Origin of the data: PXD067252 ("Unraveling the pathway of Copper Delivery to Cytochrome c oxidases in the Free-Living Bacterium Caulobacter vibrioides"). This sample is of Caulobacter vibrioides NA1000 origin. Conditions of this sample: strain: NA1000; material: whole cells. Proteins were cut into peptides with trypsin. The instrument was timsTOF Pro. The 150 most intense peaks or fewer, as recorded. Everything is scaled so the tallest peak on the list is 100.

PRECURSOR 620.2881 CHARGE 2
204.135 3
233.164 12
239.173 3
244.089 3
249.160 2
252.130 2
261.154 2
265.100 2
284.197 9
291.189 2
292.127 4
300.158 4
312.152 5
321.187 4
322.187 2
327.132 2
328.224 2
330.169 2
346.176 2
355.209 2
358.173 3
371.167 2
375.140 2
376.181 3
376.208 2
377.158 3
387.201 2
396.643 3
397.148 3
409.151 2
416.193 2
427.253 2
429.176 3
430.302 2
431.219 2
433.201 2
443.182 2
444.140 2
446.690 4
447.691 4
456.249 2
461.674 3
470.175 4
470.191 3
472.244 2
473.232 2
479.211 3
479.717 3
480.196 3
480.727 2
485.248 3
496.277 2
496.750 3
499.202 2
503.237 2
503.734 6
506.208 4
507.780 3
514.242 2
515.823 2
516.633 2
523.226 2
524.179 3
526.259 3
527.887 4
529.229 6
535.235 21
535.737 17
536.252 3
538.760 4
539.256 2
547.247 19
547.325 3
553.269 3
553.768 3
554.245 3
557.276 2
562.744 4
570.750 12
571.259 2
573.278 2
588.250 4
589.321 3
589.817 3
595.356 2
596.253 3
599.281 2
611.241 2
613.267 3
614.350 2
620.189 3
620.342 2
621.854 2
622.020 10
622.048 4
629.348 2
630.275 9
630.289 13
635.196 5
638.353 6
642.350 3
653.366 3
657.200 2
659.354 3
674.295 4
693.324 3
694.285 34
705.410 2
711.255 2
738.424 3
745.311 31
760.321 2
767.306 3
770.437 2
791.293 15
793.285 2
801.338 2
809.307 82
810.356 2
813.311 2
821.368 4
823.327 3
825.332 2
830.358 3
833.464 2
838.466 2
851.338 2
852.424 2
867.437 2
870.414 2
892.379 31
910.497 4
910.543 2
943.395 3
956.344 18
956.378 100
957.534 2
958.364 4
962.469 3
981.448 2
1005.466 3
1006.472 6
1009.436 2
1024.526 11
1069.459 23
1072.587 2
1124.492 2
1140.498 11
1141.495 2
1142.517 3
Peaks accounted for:
mz,ion
433.201,y3
547.247,y4
694.285,y5
809.307,y6
956.378,y7
1069.459,y8
535.235,y8(2+)
1140.498,y9
570.750,y9(2+)
284.197,b3
693.324,b6
745.311,y6-CH4SO
791.293,y6-H2O
396.643,y6-NH3(2+)
892.379,y7-CH4SO
470.175,y7-NH3(2+)
1005.466,y8-CH4SO
503.237,y8-CH4SO(2+)
524.179,int FDM[Oxidation]N
535.737,y8(2+) isotope
1141.495,y9 isotope
Leading candidate: VALFDM[Oxidation]NEER
Probability: 0.99
Also possible: none
Calculated monoisotopic mass: 1238.5601 Da | Precursor error: +1.2 ppm | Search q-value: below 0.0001 | Organism: Caulobacter vibrioides | Observed mass: 1238.562 Da